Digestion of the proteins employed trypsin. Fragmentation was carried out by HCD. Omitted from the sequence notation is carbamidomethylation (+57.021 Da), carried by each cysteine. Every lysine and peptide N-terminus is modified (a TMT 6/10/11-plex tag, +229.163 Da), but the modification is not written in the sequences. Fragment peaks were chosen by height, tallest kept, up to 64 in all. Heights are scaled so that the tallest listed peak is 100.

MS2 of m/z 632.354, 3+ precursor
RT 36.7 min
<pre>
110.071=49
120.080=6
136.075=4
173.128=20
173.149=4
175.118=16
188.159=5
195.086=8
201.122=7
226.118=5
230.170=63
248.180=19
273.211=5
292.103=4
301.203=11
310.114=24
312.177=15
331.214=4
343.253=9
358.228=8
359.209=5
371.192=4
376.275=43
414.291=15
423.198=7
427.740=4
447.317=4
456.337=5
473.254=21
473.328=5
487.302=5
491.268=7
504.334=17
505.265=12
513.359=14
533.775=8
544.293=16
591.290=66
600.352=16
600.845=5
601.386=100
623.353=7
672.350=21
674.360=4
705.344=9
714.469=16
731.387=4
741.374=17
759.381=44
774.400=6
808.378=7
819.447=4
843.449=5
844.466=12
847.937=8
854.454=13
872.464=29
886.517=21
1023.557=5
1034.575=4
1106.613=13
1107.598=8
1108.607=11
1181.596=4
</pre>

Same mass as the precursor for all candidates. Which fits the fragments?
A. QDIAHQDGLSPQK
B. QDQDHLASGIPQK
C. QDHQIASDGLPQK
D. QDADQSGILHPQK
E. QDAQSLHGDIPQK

Option E. Count of matched b and y ions: 6 for A, 9 for B, 11 for C, 7 for D and 14 for E.

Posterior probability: 90%
Labelled peaks: 601.386 = y3 | 591.290 = b9++ | 230.170 = whole tag | 110.071 = H immonium | 759.381 = b5 | 376.275 = y1 | 872.464 = b6 | 310.114 = int. HGD | 672.350 = b4 | 473.254 = b2 | 886.517 = y6 | 173.128 = int. SL-CO | 504.334 = y2 | 741.374 = b5-H2O | 714.469 = y4 | 544.293 = b3 | 854.454 = b6-H2O | 505.265 = b7++ | 844.466 = a6 | 358.228 = b1 | 533.775 = b8++ | 195.086 = int. HG | 423.198 = int. LHGD | 201.122 = int. SL | 487.302 = y2-NH3 | 226.118 = int. PQ | 731.387 = a5